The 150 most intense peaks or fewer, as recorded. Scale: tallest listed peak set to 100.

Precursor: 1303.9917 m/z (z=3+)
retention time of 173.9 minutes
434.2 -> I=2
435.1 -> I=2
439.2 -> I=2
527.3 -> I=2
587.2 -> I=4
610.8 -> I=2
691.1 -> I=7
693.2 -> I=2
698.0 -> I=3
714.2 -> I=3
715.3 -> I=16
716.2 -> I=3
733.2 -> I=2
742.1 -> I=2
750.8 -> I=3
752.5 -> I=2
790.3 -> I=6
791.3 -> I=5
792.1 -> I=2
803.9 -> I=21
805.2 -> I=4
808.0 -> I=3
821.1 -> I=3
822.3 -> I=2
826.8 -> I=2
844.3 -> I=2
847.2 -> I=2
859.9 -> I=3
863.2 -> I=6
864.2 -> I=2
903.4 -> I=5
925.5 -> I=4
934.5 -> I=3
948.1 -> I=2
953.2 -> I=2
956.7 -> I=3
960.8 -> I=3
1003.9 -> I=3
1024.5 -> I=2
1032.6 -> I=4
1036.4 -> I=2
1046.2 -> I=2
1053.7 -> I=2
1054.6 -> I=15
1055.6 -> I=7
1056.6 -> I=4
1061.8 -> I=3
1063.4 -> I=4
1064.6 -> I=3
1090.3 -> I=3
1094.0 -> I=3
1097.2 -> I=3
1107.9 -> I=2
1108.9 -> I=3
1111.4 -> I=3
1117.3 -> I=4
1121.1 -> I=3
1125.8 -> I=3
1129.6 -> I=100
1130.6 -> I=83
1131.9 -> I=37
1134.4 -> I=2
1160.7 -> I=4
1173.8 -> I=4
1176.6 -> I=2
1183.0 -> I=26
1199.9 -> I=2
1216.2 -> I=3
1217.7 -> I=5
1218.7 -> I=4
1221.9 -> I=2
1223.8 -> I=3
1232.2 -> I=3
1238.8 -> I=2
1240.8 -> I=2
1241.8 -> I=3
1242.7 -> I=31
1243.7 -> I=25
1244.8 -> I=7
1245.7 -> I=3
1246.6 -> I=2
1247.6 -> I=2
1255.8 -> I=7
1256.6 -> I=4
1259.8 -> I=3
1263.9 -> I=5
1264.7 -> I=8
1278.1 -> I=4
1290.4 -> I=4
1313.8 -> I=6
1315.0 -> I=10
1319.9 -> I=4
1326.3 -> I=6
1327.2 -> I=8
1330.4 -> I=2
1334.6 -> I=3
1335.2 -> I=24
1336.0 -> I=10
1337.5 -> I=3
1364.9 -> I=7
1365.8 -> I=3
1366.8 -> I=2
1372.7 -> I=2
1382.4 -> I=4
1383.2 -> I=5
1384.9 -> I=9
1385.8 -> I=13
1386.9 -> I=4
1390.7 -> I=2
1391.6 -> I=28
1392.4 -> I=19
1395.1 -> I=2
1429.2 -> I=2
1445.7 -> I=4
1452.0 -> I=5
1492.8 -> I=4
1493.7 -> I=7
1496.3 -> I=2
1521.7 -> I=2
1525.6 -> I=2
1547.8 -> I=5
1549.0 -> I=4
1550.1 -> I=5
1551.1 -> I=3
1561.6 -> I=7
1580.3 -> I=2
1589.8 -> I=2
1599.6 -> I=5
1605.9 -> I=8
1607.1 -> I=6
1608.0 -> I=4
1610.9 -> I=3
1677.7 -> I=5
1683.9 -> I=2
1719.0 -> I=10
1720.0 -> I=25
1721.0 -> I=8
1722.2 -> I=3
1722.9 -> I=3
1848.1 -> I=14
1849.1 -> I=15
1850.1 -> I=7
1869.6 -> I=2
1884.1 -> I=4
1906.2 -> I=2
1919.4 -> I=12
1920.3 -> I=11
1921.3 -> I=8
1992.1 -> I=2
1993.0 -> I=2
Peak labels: 953.2 y16^2 | 1032.6 y8 | 1054.6 b8 | 1055.6 b8+i | 1129.6 y9 | 1130.6 y9+i | 1217.7 b9 | 1218.7 b9+i | 1242.7 y10 | 1243.7 y10+i | 1313.8 y11 | 1364.9 b10 | 1365.8 b10+i | 1384.9 y12 | 1391.6 b23^2 | 1492.8 b11 | 1605.9 b12 | 1607.1 b12+i | 1719.0 b13 | 1848.1 b14 | 1849.1 b14+i
Candidate: (tmt)-GTAQQPEIYFQLLEASNNEYAALPEIVQEQMR
Confidence: confident, 99%
Mods: a TMT 6/10/11-plex tag on the N-terminus
Elemental formula: C170[13C]4H270N43[15N]O56S
Backbone bonds with an ion: 13 of 31

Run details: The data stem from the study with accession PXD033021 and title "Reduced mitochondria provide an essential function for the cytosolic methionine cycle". Sample origin: Paratrimastix pyriformis. Conditions of this sample: material: cells; tmt channels: differential centrifugation subcellular fractions (LOPIT). Enzymatic digestion was performed using trypsin. MS instrument: Orbitrap Fusion | fragmentation: CID. Expect fragment mass errors of up to 0.5 m/z.